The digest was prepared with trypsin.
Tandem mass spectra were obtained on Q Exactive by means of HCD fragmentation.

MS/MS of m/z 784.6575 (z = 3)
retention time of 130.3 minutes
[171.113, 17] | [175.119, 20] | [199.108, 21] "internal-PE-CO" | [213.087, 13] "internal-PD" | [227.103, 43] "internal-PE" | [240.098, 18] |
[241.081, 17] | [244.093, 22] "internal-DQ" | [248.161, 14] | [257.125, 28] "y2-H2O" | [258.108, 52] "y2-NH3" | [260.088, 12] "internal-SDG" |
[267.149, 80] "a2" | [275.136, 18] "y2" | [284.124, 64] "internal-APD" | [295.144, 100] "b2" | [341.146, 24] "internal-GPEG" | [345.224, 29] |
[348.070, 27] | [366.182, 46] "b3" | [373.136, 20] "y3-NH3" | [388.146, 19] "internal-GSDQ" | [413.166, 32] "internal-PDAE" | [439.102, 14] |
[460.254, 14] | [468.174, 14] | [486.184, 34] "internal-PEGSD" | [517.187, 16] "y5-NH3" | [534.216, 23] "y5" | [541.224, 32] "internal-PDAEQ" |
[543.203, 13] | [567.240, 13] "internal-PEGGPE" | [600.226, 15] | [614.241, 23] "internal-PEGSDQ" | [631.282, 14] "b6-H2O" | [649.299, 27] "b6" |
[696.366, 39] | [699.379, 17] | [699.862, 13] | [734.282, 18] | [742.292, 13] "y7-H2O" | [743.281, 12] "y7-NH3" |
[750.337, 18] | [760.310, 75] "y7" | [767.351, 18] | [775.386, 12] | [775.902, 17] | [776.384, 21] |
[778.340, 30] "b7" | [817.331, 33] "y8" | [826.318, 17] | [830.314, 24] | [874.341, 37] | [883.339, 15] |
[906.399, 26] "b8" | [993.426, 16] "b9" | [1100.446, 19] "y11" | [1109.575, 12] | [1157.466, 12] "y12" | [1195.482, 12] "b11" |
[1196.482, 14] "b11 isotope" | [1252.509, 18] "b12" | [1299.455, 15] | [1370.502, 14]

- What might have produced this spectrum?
  FFAPDAEQSSDGPEGGPEGSDQQ (almost certain)

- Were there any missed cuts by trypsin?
  Zero.